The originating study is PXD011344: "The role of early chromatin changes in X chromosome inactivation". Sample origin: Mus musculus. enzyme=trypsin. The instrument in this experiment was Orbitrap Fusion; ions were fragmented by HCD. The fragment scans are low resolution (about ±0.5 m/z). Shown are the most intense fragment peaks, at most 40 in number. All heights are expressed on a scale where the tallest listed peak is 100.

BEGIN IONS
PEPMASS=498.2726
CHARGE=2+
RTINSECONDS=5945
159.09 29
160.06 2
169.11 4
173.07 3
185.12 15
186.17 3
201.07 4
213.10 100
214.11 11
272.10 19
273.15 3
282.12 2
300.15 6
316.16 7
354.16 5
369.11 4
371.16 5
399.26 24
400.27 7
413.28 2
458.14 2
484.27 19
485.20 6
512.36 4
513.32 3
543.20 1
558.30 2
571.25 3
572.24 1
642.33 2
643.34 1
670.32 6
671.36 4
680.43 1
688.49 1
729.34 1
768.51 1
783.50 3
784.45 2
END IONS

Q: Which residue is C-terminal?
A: P (proline).

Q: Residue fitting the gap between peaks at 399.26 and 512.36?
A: The separation is 113.10, consistent with leucine or isoleucine (L/I) at residue mass 113.08.

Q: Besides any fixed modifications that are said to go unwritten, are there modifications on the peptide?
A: Modifications to report: none.

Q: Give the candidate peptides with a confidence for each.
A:
#1 VLWIPACPP, 99%

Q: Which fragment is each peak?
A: [(316.16, "y3 +CPP"), (484.27, "y5 +PA"), (399.26, "b3 +VLW"), (512.36, "b4 +I"), (680.43, "b6 +PA"), (185.12, "a2"), (213.10, "y2 or b2"), (159.09, "immonium W"), (400.27, "b3 iso1"), (485.20, "y5 iso1")]

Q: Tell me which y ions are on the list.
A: y3 and y5.

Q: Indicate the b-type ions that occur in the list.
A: b3, b4 and b6.

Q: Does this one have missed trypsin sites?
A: None were missed.

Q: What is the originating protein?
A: Disks large homolog 5 (Dlg5, E9Q9R9), residues 1913 to 1921.